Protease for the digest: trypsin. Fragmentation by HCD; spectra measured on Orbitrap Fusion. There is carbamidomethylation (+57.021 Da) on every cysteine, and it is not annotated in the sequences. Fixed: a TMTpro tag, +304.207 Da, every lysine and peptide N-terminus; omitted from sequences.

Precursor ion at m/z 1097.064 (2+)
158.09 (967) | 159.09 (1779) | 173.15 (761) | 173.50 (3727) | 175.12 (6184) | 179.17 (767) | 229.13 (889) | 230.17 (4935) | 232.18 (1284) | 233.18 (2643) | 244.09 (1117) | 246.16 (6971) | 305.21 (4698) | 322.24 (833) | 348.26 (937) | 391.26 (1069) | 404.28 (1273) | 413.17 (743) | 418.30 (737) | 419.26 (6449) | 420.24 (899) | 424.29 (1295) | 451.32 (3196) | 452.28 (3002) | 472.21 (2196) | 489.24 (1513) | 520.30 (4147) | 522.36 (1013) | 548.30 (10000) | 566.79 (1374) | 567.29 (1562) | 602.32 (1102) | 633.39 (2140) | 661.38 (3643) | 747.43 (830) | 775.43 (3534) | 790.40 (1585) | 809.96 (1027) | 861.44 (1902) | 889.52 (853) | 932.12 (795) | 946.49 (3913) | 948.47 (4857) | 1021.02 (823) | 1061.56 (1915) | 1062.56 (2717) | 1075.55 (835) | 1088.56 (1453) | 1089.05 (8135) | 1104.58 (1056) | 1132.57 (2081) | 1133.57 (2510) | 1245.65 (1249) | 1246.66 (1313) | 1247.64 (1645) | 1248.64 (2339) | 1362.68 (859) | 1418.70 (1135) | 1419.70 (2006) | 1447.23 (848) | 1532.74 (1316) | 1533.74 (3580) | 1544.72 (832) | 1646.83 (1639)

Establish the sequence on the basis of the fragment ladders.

For precursor m/z 1097.064 and charge 2+: neutral mass 2192.113 Da.

y ions: C-terminus first, starting mass water plus a proton (19.018):
y1 175.12: +156.10 = R
y2 246.16: +71.04 = A
y4 489.24: +243.08 = possibly D + Q, or E + N (order not shown)
y5 602.32: +113.08 = L/I
y7 790.40: +188.08 = possibly G + M, or S + T (order not shown)
y8 861.44: +71.04 = A
y9 948.47: +87.03 = S
y10 1061.56: +113.09 = L/I
y11 1247.64: +186.08 = W
y13 1418.70: +171.06 = possibly G + N (order not shown)
y14 1532.74: +114.04 = N
Remaining mass between the last y ion and MH+: 660.38 = a gap of unknown composition

b series, N-terminal residue first, counted from a proton (1.007):
b1 419.26: +418.25 = N with the terminal +304.21
b2 548.30: +129.04 = E
b3 661.38: +113.08 = L/I
b4 775.43: +114.05 = N
b6 946.49: +171.06 = possibly G + N (order not shown)
b7 1132.57: +186.08 = W
b8 1245.65: +113.08 = L/I

What the steps support is NELN(171.06 Da)WLSA(188.08 Da)L(243.08 Da)AR; they leave the rest open. Read L as L or I.

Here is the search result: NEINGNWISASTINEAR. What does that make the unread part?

- GN: calculated 171.064, observed 171.06
- ST: calculated 188.080, observed 188.08
- NE: calculated 243.086, observed 243.08
The whole peptide comes to 2192.115 Da, against 2192.113 measured.

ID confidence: 0.99
Matched peaks: 158.09 (y1-17); 159.09 (imm. W); 175.12 (y1); 229.13 (y2-17); 244.09 (int. NE); 246.16 (y2); 305.21 (intact tag); 391.26 (a1); 419.26 (b1); 472.21 (y4-17); 489.24 (y4); 520.30 (a2); 548.30 (b2); 602.32 (y5); 633.39 (a3); 661.38 (b3); 747.43 (a4); 775.43 (b4); 790.40 (y7); 861.44 (y8); 946.49 (b6); 948.47 (y9); 1061.56 (y10); 1088.56 (parent-17(2+)); 1104.58 (a7); 1132.57 (b7); 1133.57 (b7 M+1); 1245.65 (b8); 1246.66 (b8 M+1); 1247.64 (y11); 1248.64 (y11 M+1); 1418.70 (y13); 1532.74 (y14)